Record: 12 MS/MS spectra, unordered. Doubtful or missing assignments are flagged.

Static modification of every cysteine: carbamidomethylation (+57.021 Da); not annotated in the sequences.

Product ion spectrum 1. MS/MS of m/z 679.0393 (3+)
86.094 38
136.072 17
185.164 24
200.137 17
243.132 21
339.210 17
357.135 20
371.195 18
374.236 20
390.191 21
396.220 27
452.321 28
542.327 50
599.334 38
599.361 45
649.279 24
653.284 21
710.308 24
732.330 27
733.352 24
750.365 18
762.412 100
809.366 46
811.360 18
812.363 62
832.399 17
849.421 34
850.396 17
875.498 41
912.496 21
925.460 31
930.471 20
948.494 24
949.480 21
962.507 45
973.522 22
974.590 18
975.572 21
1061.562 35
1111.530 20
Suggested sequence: VLPGPFSYTVVLYGPAGLGK
Chance of being right: 0.90
Annotated peaks:
86.094	immonium L/I
185.164	a2
374.236	y4
542.327	y6
762.412	y8
875.498	y9
962.507	b9
1061.562	b10

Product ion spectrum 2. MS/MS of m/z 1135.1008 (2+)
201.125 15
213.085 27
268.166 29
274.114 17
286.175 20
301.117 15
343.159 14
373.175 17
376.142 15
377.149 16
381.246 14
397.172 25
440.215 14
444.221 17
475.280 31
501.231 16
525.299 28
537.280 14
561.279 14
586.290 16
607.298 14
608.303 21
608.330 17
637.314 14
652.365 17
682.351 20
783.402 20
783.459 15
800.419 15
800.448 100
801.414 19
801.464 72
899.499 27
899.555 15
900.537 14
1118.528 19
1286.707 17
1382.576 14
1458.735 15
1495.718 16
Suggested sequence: VVSLNGELGDSWIVPLDNLTK
Chance of being right: 0.60
Annotated peaks:
268.166	b3-H2O
286.175	b3
343.159	internal LDN
381.246	b4-H2O
440.215	internal PLDN
475.280	y4
682.351	b7-NH3
800.448	y7

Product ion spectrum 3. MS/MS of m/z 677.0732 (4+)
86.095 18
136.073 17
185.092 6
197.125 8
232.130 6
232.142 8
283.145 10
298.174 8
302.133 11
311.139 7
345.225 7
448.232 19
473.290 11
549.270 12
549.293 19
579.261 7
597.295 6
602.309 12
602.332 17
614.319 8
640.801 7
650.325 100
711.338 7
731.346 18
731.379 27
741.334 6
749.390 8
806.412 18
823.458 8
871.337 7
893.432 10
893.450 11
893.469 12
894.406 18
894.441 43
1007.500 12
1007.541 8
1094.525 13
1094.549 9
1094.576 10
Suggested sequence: YFTQGNCVNLTEALSLYEEQLGR
Chance of being right: 0.90
Annotated peaks:
86.095	immonium L/I
136.073	immonium Y
232.142	y2
283.145	a2
311.139	b2
345.225	y3
473.290	y4
579.261	b5-H2O
602.332	y5
731.379	y6
871.337	b7
894.441	y7
1007.500	y8
1094.549	y9

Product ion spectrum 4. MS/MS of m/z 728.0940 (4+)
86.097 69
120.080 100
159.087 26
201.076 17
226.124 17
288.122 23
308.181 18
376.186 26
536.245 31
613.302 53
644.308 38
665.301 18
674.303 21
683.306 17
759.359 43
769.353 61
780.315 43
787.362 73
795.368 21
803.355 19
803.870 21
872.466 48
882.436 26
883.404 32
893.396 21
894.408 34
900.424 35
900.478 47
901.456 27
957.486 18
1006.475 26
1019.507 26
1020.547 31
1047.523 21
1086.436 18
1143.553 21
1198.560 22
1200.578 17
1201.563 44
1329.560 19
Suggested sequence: RNLNDSSLFVSAEEFGHLLDENMGSK
Chance of being right: 0.90
Annotated peaks:
86.097	immonium L/I
120.080	immonium F
536.245	y5
613.302	b5
644.308	b12-NH3^2
665.301	y6
683.306	b6-NH3
769.353	b7-H2O
780.315	y7
787.362	b7
803.355	y14^2
882.436	b8-H2O
893.396	y8
1006.475	y9
1047.523	b9
1143.553	y10
1200.578	y11

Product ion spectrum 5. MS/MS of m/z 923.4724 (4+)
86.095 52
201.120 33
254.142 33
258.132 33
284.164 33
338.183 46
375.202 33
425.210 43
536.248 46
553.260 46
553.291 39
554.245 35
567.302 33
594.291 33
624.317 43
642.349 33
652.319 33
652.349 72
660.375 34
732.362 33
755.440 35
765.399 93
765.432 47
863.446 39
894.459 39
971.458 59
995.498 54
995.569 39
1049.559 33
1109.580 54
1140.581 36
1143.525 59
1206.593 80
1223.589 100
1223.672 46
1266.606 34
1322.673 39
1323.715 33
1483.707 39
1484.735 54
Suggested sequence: LSGLTSTLPDTVLSHLFSQEELVNNTELVQSYR
Chance of being right: 0.90
Annotated peaks:
86.095	immonium L/I
201.120	b2
338.183	y2
425.210	y3
536.248	y4-NH3
642.349	b7-H2O
652.349	y5
755.440	b8-H2O
765.432	y6
894.459	y7
995.498	y8
1109.580	y9
1206.593	y10-NH3
1223.589	y10
1322.673	y11

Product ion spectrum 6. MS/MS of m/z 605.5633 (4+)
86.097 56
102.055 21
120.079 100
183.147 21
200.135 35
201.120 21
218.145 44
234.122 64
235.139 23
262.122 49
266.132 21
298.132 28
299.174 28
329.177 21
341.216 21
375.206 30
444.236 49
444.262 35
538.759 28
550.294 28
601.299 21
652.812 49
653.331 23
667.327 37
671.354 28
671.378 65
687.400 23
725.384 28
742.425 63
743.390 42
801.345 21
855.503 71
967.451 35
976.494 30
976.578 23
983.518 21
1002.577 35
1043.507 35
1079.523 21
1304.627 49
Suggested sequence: NFSGKDDIQALDIFLANLPEAK
Chance of being right: 0.90
Annotated peaks:
86.097	immonium L/I
102.055	immonium E
120.079	immonium F
234.122	a2
262.122	b2
299.174	internal LAN
538.759	b10^2
652.812	b12^2
671.378	y6
725.384	y7-NH3
742.425	y7
855.503	y8
1002.577	y9
1304.627	b12

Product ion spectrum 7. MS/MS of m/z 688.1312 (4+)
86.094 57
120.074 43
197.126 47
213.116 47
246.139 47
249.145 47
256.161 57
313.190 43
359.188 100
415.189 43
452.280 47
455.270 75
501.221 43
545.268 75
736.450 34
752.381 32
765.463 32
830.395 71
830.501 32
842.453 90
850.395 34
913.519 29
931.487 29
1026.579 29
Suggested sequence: ALAAQLPVLPWSEVTFLAPVTWPDK
Chance of being right: 0.90
Annotated peaks:
86.094	immonium L/I
256.161	b3
313.190	internal AQL
359.188	y3
455.270	b5
545.268	y4
842.453	y7
1026.579	y9

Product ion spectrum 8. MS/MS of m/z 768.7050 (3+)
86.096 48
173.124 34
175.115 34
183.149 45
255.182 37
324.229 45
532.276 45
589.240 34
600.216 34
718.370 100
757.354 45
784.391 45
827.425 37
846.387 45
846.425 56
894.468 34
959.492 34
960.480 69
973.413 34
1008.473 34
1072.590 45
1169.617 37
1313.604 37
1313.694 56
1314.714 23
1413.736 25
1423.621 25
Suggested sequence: NLCSQMSAVSGPLLQWLEDR
Chance of being right: 0.90
Annotated peaks:
86.096	immonium L/I
324.229	internal PLL
532.276	y4
718.370	y5
846.425	y6
959.492	y7
973.413	b9-H2O
1072.590	y8
1169.617	y9
1313.694	y11

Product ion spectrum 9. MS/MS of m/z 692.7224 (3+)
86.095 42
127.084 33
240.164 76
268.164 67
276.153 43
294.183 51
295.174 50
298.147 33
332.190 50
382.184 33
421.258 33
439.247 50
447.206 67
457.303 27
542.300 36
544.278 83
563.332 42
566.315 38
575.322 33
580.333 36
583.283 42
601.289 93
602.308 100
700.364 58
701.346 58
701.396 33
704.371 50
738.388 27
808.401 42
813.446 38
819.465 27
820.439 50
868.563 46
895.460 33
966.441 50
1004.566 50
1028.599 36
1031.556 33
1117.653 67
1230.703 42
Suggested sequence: GPLIGPPSDPVTFAIVPTGIK
Chance of being right: 0.45
Competing matches: RHLAELSVPPVPPRTGPPR [0.15]
More than one peptide fits the precursor and some of the fragments.
Annotated peaks (top candidate):
86.095	immonium L/I
268.164	b3
701.396	b8-H2O
1028.599	y10-H2O

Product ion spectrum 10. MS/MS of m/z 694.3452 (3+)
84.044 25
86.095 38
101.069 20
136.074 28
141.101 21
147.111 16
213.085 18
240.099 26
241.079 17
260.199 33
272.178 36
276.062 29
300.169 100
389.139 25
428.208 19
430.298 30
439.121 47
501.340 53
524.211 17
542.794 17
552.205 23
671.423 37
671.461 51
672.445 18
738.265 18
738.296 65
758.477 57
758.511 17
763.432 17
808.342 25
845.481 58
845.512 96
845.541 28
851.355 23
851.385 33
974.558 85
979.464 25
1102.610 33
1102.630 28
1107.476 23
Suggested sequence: LWYCDLQQESSGIAGILK
Chance of being right: 0.99
Annotated peaks:
84.044	immonium E-H2O
86.095	immonium L/I
136.074	immonium Y
147.111	y1
260.199	y2
272.178	a2
300.169	b2
430.298	y4
501.340	y5
542.794	y11-H2O^2
738.296	b5
758.477	y8
845.512	y9
851.385	b6
974.558	y10
1102.610	y11
1107.476	b8

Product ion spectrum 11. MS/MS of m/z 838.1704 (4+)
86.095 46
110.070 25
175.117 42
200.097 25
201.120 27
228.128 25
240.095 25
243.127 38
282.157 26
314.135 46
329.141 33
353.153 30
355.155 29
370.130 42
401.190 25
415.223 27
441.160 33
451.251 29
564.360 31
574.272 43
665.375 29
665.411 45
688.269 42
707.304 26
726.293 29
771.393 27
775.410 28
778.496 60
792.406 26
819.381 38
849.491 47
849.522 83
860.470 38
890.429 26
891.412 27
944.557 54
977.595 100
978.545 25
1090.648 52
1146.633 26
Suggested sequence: QEEAFTLAQEVAALEPTDDNSLQALTILYR
Chance of being right: 0.90
Annotated peaks:
86.095	immonium L/I
175.117	y1
240.095	b2-H2O
314.135	internal PTD
370.130	b3-NH3
441.160	b4-NH3
564.360	y4
665.411	y5
778.496	y6
819.381	b7
849.522	y7
890.429	b8
977.595	y8
1090.648	y9

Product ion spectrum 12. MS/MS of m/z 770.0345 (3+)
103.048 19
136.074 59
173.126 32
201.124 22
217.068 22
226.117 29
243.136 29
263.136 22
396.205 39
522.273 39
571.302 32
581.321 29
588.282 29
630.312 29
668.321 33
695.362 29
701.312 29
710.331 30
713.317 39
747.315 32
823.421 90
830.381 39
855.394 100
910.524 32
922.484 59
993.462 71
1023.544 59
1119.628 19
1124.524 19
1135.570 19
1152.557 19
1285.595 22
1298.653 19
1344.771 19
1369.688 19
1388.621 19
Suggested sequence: YPEDLEFVYETVQNIYSAK
Chance of being right: 0.90
Annotated peaks:
136.074	immonium Y
201.124	y2-NH3
226.117	y4-NH3^2
581.321	y5
695.362	y6
747.315	b6
823.421	y7
922.484	y8
993.462	b8
1023.544	y9
1135.570	y10-NH3
1152.557	y10

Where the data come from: The analysed material came from Homo sapiens. Shotgun proteome profiling of a human induced pluripotent stem cell line using a long monolithic silica C18 column without prefractionation. Replicate injections were measured to build a protein database; no experimental comparison is designed. Enzyme used for proteolysis: trypsin. Spectrometer: TripleTOF 5600.